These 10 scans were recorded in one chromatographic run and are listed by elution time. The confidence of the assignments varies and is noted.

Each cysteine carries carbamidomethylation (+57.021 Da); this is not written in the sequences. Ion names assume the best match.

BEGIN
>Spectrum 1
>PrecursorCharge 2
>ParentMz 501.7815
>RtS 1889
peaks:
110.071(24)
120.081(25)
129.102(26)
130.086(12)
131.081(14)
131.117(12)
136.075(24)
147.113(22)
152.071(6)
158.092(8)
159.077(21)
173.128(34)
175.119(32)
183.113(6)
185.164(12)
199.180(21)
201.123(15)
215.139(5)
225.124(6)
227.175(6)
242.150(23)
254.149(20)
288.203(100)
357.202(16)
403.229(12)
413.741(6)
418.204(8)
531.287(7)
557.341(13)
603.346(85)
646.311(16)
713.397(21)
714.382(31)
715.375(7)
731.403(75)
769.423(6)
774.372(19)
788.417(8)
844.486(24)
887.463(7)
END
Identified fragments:
| m/z | ion |
|---|---|
| 175.119 | y1+ |
| 288.203 | y2+ |
| 403.229 | y3+ |
| 603.346 | y5+ |
| 731.403 | y6+ |
| 844.486 | y7+ |
| 159.077 | b2+ |
| 158.092 | y1-NH3+ |
| 713.397 | y6-H2O+ |
| 714.382 | y6-NH3+ |
| 357.202 | y6-H2O++ |
| 413.741 | y7-H2O++ |
| 254.149 | b3-H2O+ |
| 131.081 | a2+ |
| 173.128 | int(SL-CO) |
| 183.113 | int(SL-H2O) |
| 201.123 | int(SL) |
| 242.150 | int(LQ) |
Hits:
  ASLQTVDIR 99%
Elemental formula: C42H75N13O15 | Bond coverage: 6 of 8 | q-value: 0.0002 | Precursor neutral mass: 1001.548 Da

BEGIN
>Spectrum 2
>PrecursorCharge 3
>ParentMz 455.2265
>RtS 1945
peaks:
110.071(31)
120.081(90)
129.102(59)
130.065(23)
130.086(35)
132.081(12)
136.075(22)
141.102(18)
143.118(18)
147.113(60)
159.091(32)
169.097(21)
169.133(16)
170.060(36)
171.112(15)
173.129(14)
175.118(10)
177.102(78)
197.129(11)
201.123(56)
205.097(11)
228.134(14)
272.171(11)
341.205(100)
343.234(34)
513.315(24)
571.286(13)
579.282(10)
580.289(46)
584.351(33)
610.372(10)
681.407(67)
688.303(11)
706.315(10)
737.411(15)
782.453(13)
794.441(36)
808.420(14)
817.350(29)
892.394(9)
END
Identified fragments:
| m/z | ion |
|---|---|
| 147.113 | y1+ |
| 343.234 | y3+ |
| 580.289 | y9++ |
| 205.097 | b2+ |
| 706.315 | b6+ |
| 892.394 | b7+ |
| 129.102 | y1-H2O+ |
| 130.086 | y1-NH3+ |
| 571.286 | y9-H2O++ |
| 688.303 | b6-H2O+ |
| 177.102 | a2+ |
| 120.081 | imm. F |
| 159.091 | imm. W |
Hits:
  GFERESWEPVK 99%
Elemental formula: C62H90N16O19 | Bond coverage: 5 of 10 | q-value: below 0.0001 | Precursor neutral mass: 1362.658 Da

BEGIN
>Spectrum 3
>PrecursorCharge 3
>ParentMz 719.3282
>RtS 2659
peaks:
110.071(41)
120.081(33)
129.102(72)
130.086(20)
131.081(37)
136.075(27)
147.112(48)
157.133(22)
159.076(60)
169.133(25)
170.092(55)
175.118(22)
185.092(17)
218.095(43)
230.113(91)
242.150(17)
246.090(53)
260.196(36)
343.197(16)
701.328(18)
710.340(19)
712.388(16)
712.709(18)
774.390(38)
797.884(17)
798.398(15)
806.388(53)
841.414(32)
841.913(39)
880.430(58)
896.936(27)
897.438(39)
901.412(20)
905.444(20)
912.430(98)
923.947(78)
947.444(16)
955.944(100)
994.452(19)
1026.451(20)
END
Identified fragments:
| m/z | ion |
|---|---|
| 147.112 | y1+ |
| 806.388 | y12++ |
| 912.430 | y14++ |
| 955.944 | y15++ |
| 246.090 | b2+ |
| 129.102 | y1-H2O+ |
| 130.086 | y1-NH3+ |
| 774.390 | y6-CH4SO+ |
| 880.430 | y14-CH4SO++ |
| 923.947 | y15-CH4SO++ |
| 218.095 | a2+ |
| 120.081 | imm. F |
Hits:
  NMSPDLRQDFNM[Oxidation]MEQRK 45%
  NMSPDLRQDFNMM[Oxidation]EQRK 40%
The site of the modification is ambiguous.
Precursor neutral mass: 2154.963 Da

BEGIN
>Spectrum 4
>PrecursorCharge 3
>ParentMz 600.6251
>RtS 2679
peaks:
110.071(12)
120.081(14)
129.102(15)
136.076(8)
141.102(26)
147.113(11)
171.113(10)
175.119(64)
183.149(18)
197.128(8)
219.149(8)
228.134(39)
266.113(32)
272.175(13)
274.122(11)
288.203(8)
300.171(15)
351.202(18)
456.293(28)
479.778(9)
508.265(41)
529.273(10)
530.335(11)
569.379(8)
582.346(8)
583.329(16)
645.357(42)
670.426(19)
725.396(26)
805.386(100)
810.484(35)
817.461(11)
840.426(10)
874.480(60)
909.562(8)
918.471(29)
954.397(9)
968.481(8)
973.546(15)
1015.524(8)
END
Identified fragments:
| m/z | ion |
|---|---|
| 147.113 | y1+ |
| 529.273 | y5+ |
| 725.396 | y7+ |
| 840.426 | y8+ |
| 968.481 | y9+ |
| 300.171 | b2+ |
| 129.102 | y1-H2O+ |
| 272.175 | a2+ |
| 110.071 | imm. H |
Hits:
  LWMAAMQQDPVASSHK 90%
Elemental formula: C78H122N22O23S2 | Bond coverage: 6 of 15 | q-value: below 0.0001 | Precursor neutral mass: 1798.853 Da

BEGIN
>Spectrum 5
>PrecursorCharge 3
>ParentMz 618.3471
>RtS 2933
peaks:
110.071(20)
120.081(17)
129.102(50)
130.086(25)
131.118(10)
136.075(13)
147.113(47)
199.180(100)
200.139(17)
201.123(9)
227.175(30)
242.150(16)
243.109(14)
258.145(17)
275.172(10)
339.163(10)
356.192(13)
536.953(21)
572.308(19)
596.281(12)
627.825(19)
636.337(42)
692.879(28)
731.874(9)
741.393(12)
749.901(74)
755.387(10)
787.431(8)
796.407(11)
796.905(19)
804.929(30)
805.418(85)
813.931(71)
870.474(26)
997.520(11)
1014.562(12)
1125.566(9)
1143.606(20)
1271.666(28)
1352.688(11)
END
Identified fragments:
| m/z | ion |
|---|---|
| 147.113 | y1+ |
| 275.172 | y2+ |
| 1014.562 | y8+ |
| 1143.606 | y9+ |
| 572.308 | y9++ |
| 1271.666 | y10+ |
| 636.337 | y10++ |
| 692.879 | y11++ |
| 749.901 | y12++ |
| 813.931 | y13++ |
| 870.474 | y14++ |
| 227.175 | b2+ |
| 129.102 | y1-H2O+ |
| 130.086 | y1-NH3+ |
| 258.145 | y2-NH3+ |
| 627.825 | y10-NH3++ |
| 741.393 | y12-NH3++ |
| 804.929 | y13-H2O++ |
| 805.418 | y13-NH3++ |
| 199.180 | a2+ |
| 242.150 | int(LQ) |
| 243.109 | int(QN) |
| 356.192 | int(LQN) |
Hits:
  LLQNIQENIRENLQK 99%
Elemental formula: C79H137N25O26 | Bond coverage: 9 of 14 | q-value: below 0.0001 | Precursor neutral mass: 1852.019 Da

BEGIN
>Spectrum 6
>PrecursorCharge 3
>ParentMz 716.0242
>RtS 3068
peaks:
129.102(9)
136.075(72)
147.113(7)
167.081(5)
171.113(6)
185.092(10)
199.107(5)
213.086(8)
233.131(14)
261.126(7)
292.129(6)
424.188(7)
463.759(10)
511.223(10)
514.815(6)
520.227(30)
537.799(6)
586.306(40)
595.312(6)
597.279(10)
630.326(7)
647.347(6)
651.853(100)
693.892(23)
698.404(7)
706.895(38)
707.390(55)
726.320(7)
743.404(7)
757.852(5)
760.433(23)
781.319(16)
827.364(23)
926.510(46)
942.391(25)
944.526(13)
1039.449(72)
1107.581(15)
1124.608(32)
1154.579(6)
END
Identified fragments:
| m/z | ion |
|---|---|
| 147.113 | y1+ |
| 926.510 | y8+ |
| 463.759 | y8++ |
| 1124.608 | y10+ |
| 261.126 | b2+ |
| 424.188 | b3+ |
| 781.319 | b6+ |
| 129.102 | y1-H2O+ |
| 1107.581 | y10-NH3+ |
| 233.131 | a2+ |
| 136.075 | imm. Y |
Hits:
  M[Oxidation]LYQNDLQPTPMLHLTSK 90%
Elemental formula: C94H152N24O29S2 | Bond coverage: 6 of 17 | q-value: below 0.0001 | Precursor neutral mass: 2145.051 Da
Probably co-isolated: KYQLNLPSYPDTECVYR (3+), giving y4+ 597.279, b5+ 647.347, y5+ 726.320, b6+ 760.433, y6+ 827.364, y7+ 942.391, y8+ 1039.449

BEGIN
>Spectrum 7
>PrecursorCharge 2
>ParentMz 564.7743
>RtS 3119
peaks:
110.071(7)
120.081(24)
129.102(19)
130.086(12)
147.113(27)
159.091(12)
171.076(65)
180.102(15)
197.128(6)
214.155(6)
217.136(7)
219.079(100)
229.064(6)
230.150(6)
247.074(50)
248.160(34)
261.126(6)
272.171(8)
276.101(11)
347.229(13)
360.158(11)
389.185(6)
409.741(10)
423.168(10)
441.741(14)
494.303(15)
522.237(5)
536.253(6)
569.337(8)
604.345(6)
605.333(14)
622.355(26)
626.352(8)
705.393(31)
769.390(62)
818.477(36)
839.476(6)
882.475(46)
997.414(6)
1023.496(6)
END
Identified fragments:
| m/z | ion |
|---|---|
| 147.113 | y1+ |
| 248.160 | y2+ |
| 347.229 | y3+ |
| 622.355 | y5+ |
| 769.390 | y6+ |
| 882.475 | y7+ |
| 441.741 | y7++ |
| 247.074 | b2+ |
| 360.158 | b3+ |
| 129.102 | y1-H2O+ |
| 130.086 | y1-NH3+ |
| 230.150 | y2-H2O+ |
| 604.345 | y5-H2O+ |
| 605.333 | y5-NH3+ |
| 705.393 | y6-CH4SO+ |
| 818.477 | y7-CH4SO+ |
| 409.741 | y7-CH4SO++ |
| 229.064 | b2-H2O+ |
| 219.079 | a2+ |
| 261.126 | int(LM[Oxidation]) |
| 276.101 | int(M[Oxidation]Q) |
| 389.185 | int(LM[Oxidation]Q) |
| 423.168 | int(M[Oxidation]QF) |
| 522.237 | int(M[Oxidation]QFV) |
| 536.253 | int(LM[Oxidation]QF) |
| 120.081 | imm. F |
Hits:
  DMLM[Oxidation]QFVTK 99%
Elemental formula: C49H81N11O15S2 | Bond coverage: 6 of 8 | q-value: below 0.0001 | Precursor neutral mass: 1127.534 Da

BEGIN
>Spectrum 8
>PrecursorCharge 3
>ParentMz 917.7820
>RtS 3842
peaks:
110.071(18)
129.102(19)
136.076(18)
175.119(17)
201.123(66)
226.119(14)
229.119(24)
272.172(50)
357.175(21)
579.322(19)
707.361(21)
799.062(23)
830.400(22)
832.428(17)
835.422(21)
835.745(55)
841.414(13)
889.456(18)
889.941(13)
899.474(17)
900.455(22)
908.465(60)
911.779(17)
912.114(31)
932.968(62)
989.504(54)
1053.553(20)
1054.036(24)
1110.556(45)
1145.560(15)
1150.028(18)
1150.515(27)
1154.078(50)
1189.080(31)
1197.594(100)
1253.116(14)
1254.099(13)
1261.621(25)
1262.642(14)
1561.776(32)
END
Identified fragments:
| m/z | ion |
|---|---|
| 175.119 | y1+ |
| 579.322 | y4+ |
| 707.361 | y11++ |
| 832.428 | y13++ |
| 889.456 | y14++ |
| 932.968 | y15++ |
| 989.504 | y16++ |
| 1053.553 | y17++ |
| 1110.556 | y18++ |
| 1154.078 | y19++ |
| 1197.594 | y20++ |
| 1261.621 | y21++ |
| 841.414 | y21+++ |
| 229.119 | b2+ |
| 357.175 | b3+ |
| 1145.560 | y19-NH3++ |
| 1189.080 | y20-NH3++ |
| 1253.116 | y21-NH3++ |
| 201.123 | a2+ |
| 911.779 | prec-NH3+++ |
| 110.071 | imm. H |
| 136.076 | imm. Y |
| 912.114 | prec-NH3+++ isotope |
Hits:
  DLQSSNQLSNHISSLFREDQIYR picked at isotope +1 90%
Elemental formula: C117H184N36O41 | Bond coverage: 12 of 22 | Precursor neutral mass: 2750.324 Da (M+1 peak)

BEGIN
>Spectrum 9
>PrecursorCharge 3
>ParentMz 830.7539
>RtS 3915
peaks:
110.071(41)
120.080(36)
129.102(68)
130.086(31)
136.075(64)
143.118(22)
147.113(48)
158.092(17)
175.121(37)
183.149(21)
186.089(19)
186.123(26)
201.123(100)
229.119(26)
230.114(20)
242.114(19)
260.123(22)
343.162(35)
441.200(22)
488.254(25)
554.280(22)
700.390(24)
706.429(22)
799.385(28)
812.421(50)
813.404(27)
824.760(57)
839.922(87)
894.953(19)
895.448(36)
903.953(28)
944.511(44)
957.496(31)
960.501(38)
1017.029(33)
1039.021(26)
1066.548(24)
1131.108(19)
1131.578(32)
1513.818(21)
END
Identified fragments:
| m/z | ion |
|---|---|
| 147.113 | y1+ |
| 700.390 | y6+ |
| 944.511 | y8+ |
| 957.496 | y17++ |
| 1039.021 | y18++ |
| 1131.578 | y20++ |
| 229.119 | b2+ |
| 343.162 | b3+ |
| 129.102 | y1-H2O+ |
| 130.086 | y1-NH3+ |
| 813.404 | b15-H2O++ |
| 201.123 | a2+ |
| 158.092 | int(NA-CO) |
| 186.089 | int(NA) |
| 554.280 | int(PIIDD) |
| 120.080 | imm. F |
| 136.075 | imm. Y |
Hits:
  DINAYNGETPTEKLPFPIIDDK 90%
Elemental formula: C112H172N26O38 | Bond coverage: 7 of 21 | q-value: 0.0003 | Precursor neutral mass: 2489.240 Da

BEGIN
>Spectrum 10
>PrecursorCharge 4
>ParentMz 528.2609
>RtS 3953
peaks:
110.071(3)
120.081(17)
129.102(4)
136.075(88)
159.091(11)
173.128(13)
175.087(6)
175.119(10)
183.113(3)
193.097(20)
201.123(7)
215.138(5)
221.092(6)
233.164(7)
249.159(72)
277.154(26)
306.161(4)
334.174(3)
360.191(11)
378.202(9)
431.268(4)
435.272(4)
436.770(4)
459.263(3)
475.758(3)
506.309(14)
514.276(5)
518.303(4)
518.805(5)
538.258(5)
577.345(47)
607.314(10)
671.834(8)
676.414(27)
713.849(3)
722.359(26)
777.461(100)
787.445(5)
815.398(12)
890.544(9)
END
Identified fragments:
| m/z | ion |
|---|---|
| 175.119 | y1+ |
| 514.276 | y8++ |
| 607.314 | y9++ |
| 671.834 | y10++ |
| 722.359 | y11++ |
| 815.398 | y12++ |
| 221.092 | b2+ |
| 334.174 | b3+ |
| 713.849 | y11-NH3++ |
| 193.097 | a2+ |
| 110.071 | imm. H |
| 120.081 | imm. F |
| 136.075 | imm. Y |
| 159.091 | imm. W |
Hits:
  GYLFWTEWGHYPRIER 99%
Elemental formula: C102H136N26O24 | Bond coverage: 8 of 15 | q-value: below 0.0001 | Precursor neutral mass: 2109.014 Da
Probably co-isolated: YLTVAAIFR (2+), giving b2+ 277.154, b3+ 378.202, y3+ 435.272, y4+ 506.309, y5+ 577.345, y6+ 676.414, y7+ 777.461, y8+ 890.544

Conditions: Species in the dataset: Homo sapiens and Mus musculus. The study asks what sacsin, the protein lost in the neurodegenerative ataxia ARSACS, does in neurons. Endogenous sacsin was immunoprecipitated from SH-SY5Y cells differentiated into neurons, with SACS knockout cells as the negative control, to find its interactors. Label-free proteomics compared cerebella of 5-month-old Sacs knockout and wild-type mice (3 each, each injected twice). Conditions of this sample: strain: C57BL/6; material: cerebellum; genotype: Sacs knockout; extract: whole tissue lysate (8 M urea); method: Orbitrap Exploris 480. Enzyme: trypsin. For these spectra the fragmentation method was HCD.